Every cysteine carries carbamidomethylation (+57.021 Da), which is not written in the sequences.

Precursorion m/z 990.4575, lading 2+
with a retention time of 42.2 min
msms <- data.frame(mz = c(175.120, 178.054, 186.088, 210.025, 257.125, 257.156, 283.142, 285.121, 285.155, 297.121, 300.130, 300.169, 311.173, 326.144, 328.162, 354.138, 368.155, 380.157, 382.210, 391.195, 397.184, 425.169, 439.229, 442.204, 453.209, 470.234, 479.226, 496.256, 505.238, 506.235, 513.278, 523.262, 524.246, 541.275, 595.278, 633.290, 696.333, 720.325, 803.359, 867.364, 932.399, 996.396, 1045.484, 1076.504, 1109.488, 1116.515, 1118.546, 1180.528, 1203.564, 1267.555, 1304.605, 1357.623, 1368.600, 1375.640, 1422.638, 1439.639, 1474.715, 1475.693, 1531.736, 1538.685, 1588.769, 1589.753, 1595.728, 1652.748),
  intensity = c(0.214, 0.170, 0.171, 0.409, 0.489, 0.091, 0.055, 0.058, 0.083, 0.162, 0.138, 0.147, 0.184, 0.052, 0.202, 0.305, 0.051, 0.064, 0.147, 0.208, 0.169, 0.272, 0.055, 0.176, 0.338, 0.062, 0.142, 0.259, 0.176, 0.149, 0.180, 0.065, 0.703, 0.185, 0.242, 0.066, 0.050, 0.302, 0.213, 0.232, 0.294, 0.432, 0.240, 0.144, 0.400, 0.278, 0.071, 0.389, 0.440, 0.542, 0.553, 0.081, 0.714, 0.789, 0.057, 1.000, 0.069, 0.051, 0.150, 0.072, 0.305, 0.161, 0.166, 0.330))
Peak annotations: 175.120: y1, 186.088: internal AN, 257.125: b3, 285.155: internal AGGV, 300.130: internal NAGG, 300.169: a4, 328.162: b4, 368.155: b5-17, 391.195: y3, 442.204: b6, 505.238: y4, 513.278: a7, 523.262: b7-18, 524.246: b7-17, 541.275: b7, 595.278: b8-17, 633.290: y5, 696.333: b9-17, 720.325: y6, 803.359: y7-64, 867.364: y7, 932.399: y8-64, 996.396: y8, 1045.484: y9-64, 1109.488: y9, 1180.528: y10, 1203.564: y11-64, 1267.555: y11, 1304.605: y12-64, 1368.600: y12, 1375.640: y13-64, 1422.638: y13-17, 1439.639: y13, 1474.715: y14-64, 1475.693: b16, 1531.736: y15-64, 1538.685: y14, 1589.753: b17, 1595.728: y15, 1652.748: y16
Likeliest peptide: AANAGGVATSALEM[Oxidation]SQNSER, probability 99%
Calculated monoisotopic mass: 1978.9014 Da

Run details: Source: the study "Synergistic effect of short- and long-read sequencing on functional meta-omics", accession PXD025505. Proteins co-extracted from frozen feces (Qiagen AllPrep, APP buffer precipitation); 1 µg run into one SDS gel band, in-gel reduction, alkylation and trypsin digestion; nanoLC-MS/MS with a 120 min gradient on a Q Exactive HF, data-dependent top-10. Sample conditions: organism: human gut metagenome; material: feces; clinical group: healthy; extract: protein fraction from sequential DNA/RNA/protein extraction, in-gel tryptic digest. The protease here was trypsin. Which instrument? Q Exactive HF.